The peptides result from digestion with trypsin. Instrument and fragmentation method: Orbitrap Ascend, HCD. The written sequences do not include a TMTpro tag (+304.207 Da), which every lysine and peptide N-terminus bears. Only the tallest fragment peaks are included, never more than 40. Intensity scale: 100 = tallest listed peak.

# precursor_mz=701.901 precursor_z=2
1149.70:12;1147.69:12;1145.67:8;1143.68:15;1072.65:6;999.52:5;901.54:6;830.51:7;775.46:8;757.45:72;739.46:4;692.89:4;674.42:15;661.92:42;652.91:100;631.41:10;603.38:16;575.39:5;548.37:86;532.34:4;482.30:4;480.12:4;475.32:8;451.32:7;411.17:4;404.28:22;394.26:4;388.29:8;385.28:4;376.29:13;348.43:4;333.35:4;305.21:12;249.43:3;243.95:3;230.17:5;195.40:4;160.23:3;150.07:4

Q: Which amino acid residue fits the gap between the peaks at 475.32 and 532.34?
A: Gap 57.02: glycine (G), residue mass 57.02.

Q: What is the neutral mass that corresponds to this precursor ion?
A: 1401.787 Da, found by subtracting 1.00728 from the m/z and multiplying the difference by 2.

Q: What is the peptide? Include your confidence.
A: {"VAGAAT[+79.9663]PK": "almost certain"}

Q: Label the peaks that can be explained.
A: 305.21 [whole tag], 376.29 [a1], 404.28 [b1], 451.32 [y1], 475.32 [b2], 532.34 [b3], 548.37 [y2], 575.39 [a4], 603.38 [b4], 631.41 [y3-H3PO4], 652.91 [precursor-H3PO4++], 674.42 [b5], 757.45 [b6-H3PO4], 830.51 [y6-H3PO4], 901.54 [y7-H3PO4], 999.52 [y7]

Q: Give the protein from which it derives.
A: Histone H1.3 (H1-3, P16402), residues 142 to 149.